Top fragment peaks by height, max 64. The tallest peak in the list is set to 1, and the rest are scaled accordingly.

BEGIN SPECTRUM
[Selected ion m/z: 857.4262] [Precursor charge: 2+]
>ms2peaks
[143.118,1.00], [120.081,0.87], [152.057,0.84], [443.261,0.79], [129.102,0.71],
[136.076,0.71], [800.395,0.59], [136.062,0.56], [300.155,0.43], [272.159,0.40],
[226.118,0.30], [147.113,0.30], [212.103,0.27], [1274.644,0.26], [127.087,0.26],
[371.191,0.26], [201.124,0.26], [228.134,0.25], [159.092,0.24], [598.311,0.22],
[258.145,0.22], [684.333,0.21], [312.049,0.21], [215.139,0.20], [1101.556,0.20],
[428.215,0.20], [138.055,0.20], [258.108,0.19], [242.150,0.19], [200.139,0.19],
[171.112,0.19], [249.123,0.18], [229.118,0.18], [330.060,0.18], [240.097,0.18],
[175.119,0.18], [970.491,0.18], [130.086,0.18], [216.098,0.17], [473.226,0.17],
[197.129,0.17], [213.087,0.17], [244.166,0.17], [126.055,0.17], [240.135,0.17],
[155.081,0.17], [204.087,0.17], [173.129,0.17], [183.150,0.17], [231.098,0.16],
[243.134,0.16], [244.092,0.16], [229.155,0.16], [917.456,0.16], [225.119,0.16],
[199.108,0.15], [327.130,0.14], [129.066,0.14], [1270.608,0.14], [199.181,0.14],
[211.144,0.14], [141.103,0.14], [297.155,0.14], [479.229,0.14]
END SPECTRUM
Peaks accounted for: a1 143.118, y4 443.261, y1-H2O 129.102, b2 300.155, a2 272.159, y1 147.113, y2-NH3 258.145, b6 684.333, y10 1101.556, b3 428.215, b1 171.112, y1-NH3 130.086, int(PAQ) 297.155
Leading candidate: [+57.0215]-LEQGQAIDDLMPAQK 0.70
Neutral mass: 1712.838 Da

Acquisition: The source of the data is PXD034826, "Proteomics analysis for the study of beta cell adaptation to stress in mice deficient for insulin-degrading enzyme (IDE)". Sample organism: Mus musculus. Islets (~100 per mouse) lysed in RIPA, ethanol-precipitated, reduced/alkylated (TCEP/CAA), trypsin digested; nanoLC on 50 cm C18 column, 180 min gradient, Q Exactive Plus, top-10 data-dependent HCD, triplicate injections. The sample: strain: NOD; material: pancreatic islets. The digest was prepared with trypsin. Peaks come from MaxQuant's processed lists, in which most multiply charged fragments are given as 1+.